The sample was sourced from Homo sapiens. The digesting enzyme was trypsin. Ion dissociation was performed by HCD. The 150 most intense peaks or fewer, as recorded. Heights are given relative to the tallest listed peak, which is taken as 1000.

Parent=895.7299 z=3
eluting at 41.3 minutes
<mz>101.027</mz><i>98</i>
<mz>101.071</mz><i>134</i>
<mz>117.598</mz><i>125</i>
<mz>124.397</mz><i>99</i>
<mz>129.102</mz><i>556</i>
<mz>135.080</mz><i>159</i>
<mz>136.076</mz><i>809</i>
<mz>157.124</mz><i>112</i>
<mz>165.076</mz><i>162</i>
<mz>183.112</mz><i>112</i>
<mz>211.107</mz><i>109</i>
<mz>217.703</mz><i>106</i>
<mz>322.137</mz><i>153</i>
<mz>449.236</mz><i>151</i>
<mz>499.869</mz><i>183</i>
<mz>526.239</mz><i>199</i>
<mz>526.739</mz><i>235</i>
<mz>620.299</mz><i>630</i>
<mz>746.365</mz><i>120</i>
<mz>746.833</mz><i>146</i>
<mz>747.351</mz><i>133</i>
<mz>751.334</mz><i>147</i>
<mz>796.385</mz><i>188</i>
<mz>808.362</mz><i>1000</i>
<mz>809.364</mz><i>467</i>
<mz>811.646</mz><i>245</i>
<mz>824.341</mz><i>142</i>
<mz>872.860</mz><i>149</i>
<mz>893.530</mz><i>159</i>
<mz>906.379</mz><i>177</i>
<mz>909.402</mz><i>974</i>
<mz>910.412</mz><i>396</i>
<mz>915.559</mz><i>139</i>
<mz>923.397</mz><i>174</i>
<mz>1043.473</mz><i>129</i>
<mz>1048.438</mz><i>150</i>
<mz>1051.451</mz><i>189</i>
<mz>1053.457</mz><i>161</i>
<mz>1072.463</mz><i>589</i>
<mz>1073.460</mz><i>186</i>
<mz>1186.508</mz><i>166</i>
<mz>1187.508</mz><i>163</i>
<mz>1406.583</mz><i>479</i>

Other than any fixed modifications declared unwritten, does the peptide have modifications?
Yes, the peptide carries carbamidomethylation on C5.

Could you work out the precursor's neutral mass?
2684.168 Da [(m/z − 1.00728) × 3].

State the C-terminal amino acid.
Residue: lysine (K).

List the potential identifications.
QKFMC[+57.0215]EVQVEGYNYTGMGNSTNK 99%

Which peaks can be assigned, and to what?
ion	m/z
y8	808.362
y9	909.402
Y immonium	136.076
y6	620.299
y10	1072.463
y1-18	129.102
y13	1406.583
y8 isotope	809.364
y9 isotope	910.412
b8^2 isotope	526.739
b8^2	526.239
b8	1051.451
y10 isotope	1073.460
b7-17	906.379
b7	923.397
y11	1186.508
y11 isotope	1187.508
b18-17^2	1053.457
int YTG	322.137
y4	449.236
y16-18^2	872.860
y7	751.334
b6	824.341
a1	101.071

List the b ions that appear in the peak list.
b6, b7 and b8.